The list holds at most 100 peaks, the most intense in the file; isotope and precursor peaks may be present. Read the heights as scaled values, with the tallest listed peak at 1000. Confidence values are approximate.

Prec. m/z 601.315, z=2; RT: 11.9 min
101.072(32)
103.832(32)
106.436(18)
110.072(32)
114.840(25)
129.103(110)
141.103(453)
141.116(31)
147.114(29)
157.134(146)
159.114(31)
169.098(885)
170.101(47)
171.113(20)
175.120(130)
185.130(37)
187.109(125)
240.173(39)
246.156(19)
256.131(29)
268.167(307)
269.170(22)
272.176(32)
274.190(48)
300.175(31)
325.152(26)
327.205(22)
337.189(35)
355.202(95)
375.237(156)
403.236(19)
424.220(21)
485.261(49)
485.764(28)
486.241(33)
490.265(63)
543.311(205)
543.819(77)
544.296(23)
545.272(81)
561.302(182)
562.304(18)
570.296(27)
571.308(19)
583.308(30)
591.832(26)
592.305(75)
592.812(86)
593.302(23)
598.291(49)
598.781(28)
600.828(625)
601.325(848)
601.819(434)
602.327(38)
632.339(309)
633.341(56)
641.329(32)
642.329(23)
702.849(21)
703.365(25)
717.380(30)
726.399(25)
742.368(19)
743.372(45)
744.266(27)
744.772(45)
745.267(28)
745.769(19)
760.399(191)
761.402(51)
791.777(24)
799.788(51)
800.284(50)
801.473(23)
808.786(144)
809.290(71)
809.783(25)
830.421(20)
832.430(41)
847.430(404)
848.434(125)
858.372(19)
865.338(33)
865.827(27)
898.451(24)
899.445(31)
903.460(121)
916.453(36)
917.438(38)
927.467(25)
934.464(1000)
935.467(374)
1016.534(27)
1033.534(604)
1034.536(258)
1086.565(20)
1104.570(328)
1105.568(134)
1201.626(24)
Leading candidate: PAVSSQAADSLR
Assignment confidence: confident
Modified residues: none; Molecular formula: C49H84N16O19; Calculated mass: 1200.6099 Da; Bonds covered: 10 of 11; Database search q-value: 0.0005; Protein's organism: Acididesulfobacillus acetoxydans; Residues the ladder does not order: S10-L11
Fragment ions: 101.072 imm Q, 141.103 a2, 159.114 int(VS-CO), 169.098 b2, 170.101 b2 iso1, 171.113 int(AV), 175.120 y1, 187.109 int(VS), 240.173 a3, 268.167 b3, 269.170 b3 iso1, 327.205 a4, 337.189 b4-H2O, 355.202 b4, 375.237 y3, 424.220 y8++, 490.265 y4, 561.302 y5, 562.304 y5 iso1, 570.296 b6, 592.305 precursor-H2O++, 632.339 y6, 633.341 y6 iso1, 641.329 b7, 642.329 b7 iso1, 743.372 y7-NH3, 760.399 y7, 761.402 y7 iso1, 847.430 y8, 848.434 y8 iso1, 916.453 y9-H2O, 917.438 y9-NH3, 934.464 y9, 935.467 y9 iso1, 1033.534 y10, 1034.536 y10 iso1, 1086.565 y11-H2O, 1104.570 y11, 1105.568 y11 iso1, 1201.626 precursor

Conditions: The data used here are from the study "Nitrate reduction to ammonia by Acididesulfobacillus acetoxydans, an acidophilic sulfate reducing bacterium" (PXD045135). The specimen is from Acididesulfobacillus acetoxydans. Conditions of this sample: strain: DSM 29876; material: cells; medium: anoxic basal medium with glycerol and yeast extract; time: mid-exponential phase; treatment: nitrate as electron acceptor (20 mM nitrate). For digestion, trypsin was used. Recorded with HCD fragmentation (instrument: Orbitrap Exploris 480).